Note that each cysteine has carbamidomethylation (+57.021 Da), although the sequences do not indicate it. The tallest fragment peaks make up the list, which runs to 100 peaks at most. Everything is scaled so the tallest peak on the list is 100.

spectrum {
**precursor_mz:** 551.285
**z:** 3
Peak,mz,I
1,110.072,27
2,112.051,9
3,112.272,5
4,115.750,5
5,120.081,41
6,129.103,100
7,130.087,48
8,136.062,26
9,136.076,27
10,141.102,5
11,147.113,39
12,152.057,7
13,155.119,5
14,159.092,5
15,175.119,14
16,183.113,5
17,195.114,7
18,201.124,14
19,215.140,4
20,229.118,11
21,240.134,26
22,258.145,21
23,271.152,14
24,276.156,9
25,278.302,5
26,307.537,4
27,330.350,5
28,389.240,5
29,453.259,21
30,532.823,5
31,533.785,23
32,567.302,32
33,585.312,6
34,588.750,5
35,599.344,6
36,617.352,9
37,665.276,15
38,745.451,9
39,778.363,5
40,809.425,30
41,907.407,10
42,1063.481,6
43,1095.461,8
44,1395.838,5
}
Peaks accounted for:
- y1, 147.113
- y2, 276.156
- y3, 389.240
- y5, 617.352
- y6, 745.451
- b2, 271.152
- b5, 665.276
- b6, 778.363
- b7, 907.407
- y1-H2O, 129.103
- y1-NH3, 130.087
- y2-H2O, 258.145
- y5-H2O, 599.344
- b4-H3PO4, 453.259
- b5-H3PO4, 567.302
- b7-H3PO4, 809.425
- b9-H3PO4²⁺, 533.785
- internal EV-CO, 201.124
- internal EV, 229.118
Peptide call: RNS[+79.9663]LNLEKEVLEK (confidence 0.99)
Modified residues: phosphorylation on S3; Chemical formula: C67H119N20O26P; Intensity explained: 61%; Bond coverage: 8 of 12; Neutral mass: 1650.833 Da; Residues the ladder does not order: R1-N2, S3-N5, E9-V10

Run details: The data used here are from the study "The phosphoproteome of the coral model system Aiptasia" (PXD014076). Sample from Exaiptasia diaphana. Recorded for this sample: material: whole anemones; extract: TiO2 phosphopeptide enrichment after high pH fractionation. Cleaved with trypsin. Fragments with a clear isotope pattern were recalculated as singly charged ions.